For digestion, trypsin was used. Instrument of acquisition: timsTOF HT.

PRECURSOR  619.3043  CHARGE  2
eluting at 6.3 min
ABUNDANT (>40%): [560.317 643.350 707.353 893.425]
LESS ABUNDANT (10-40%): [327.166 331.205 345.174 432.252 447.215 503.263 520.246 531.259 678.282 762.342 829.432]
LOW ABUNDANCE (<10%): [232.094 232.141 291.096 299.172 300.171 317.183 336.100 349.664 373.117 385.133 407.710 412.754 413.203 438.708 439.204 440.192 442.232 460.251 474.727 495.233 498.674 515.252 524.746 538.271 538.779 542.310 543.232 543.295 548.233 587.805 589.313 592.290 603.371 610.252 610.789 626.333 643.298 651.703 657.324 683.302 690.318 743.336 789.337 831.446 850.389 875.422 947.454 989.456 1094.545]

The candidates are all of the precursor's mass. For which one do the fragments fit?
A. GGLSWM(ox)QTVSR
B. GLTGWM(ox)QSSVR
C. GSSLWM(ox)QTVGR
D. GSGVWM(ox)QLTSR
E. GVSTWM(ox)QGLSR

C, namely GSSLWM(ox)QTVGR. Matches among the b and y ions: 0 for A, 1 for B, 11 for C, 1 for D and 8 for E.

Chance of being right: 99%
Matched peaks:
893.425,y(7)
707.353,y(6)
560.317,y(5)
643.350,y(6)-CH4SO
447.215,y(7)^2
432.252,y(4)
829.432,y(7)-CH4SO
678.282,b(6)
531.259,b(5)
331.205,y(3)
345.174,b(4)
327.166,b(4)-H2O
543.295,y(5)-NH3
232.094,b(3)
438.708,y(7)-NH3^2
610.789,parent-NH3^2
538.271,y(9)-H2O^2
875.422,y(7)-H2O
300.171,int(LW)
542.310,y(5)-H2O
232.141,y(2)
789.337,b(7)-NH3
989.456,b(9)-NH3
690.318,y(6)-NH3